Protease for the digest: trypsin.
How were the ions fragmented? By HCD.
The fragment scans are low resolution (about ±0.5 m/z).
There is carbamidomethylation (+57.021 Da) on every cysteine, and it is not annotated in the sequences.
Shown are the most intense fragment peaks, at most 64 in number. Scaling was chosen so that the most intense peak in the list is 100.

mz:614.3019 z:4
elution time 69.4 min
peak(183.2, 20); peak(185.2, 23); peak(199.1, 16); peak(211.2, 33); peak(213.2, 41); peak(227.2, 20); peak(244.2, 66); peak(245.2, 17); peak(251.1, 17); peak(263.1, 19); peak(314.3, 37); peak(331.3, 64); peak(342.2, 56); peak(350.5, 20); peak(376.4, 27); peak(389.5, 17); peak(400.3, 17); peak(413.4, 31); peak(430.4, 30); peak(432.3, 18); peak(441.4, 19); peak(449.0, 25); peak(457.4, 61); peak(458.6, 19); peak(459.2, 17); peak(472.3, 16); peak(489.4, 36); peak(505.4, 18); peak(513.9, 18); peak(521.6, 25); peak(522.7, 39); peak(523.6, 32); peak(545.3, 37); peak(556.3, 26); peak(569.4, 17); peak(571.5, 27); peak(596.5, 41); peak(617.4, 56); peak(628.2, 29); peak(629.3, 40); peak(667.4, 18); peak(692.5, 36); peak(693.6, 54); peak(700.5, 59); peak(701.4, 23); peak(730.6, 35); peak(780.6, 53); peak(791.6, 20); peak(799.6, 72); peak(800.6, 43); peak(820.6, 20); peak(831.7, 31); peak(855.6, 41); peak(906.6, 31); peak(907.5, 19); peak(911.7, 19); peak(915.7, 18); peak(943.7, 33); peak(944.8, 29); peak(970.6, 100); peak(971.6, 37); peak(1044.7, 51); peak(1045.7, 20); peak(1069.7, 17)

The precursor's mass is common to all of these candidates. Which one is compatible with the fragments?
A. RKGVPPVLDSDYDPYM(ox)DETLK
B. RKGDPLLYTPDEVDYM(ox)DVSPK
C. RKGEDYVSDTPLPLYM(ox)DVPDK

Select B (RKGDPLLYTPDEVDYM(ox)DVSPK).

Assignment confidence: very high, 99%
Fragment assignments:
y2 244.2
y3 331.3
y4 430.4
y5 545.3
y6 692.5
y7 855.6
y8 970.6
y9 1069.7
b3 342.2
b4 457.4
b6 667.4
b7 780.6
b8 943.7
b8++ 472.3
b9 1044.7
b10++ 571.5
b11++ 629.3
b12++ 693.6
y2-NH3 227.2
b14-H2O++ 791.6
a3 314.3
a8 915.7
b4 isotope 458.6
y8 isotope 971.6
b9 isotope 1045.7